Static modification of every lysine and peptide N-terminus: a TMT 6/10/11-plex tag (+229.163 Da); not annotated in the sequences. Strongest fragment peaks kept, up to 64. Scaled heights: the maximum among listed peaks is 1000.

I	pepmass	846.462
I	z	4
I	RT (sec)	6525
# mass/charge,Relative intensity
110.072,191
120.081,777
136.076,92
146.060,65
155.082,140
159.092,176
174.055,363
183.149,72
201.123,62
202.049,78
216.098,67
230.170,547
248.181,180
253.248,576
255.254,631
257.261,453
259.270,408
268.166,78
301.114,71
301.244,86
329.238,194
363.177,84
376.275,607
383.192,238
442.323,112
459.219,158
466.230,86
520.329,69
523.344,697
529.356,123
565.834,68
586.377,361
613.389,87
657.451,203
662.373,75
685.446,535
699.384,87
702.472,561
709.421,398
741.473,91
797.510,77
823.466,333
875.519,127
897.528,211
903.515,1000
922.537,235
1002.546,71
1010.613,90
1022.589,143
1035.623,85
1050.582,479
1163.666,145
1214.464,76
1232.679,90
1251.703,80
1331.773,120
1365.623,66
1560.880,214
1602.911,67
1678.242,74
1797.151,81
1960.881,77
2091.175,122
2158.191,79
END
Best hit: VLSGVW(diox)FLSTGGVEGNPGIDTIVNWFK [high]
PTMs: dioxidation on W6
Molecular formula: C152[13C]8H242N34[15N]2O44
Calculated monoisotopic mass: 3381.8015 Da
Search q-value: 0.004
Source protein: Uncharacterized protein (KIW84_013360, A0A9D5BK51)
Position in protein: 125-151
Protein's organism: Pisum sativum
Measured neutral mass: 3381.819 Da
Order not fixed by the main ion series: S9-I19, D20-T21
Peaks accounted for:
- 903.515: b6
- 120.081: imm(F)
- 523.344: y2
- 376.275: y1
- 230.170: tag ion
- 685.446: b5
- 1050.582: b7
- 709.421: y3
- 586.377: b4
- 823.466: y4
- 383.192: PGID internal
- 922.537: y5
- 657.451: a5
- 329.238: b1
- 159.092: imm(W)
- 1163.666: b8
- 1022.589: a7
- 155.082: PG internal
- 875.519: a6
- 529.356: b3
- 442.323: b2
- 1232.679: b9-H2O
- 301.244: a1
- 1035.623: y6
- 1251.703: y8
- 268.166: PGI internal
- 301.114: EGN internal
- 216.098: TGG internal
- 201.123: LS internal

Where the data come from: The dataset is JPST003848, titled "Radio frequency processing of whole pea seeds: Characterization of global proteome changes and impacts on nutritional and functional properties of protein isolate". The sample comes from Lathyrus oleraceus subsp. oleraceus. Experimental condition: material: seed protein isolate. The peptides result from digestion with trypsin. Data were collected on Q Exactive.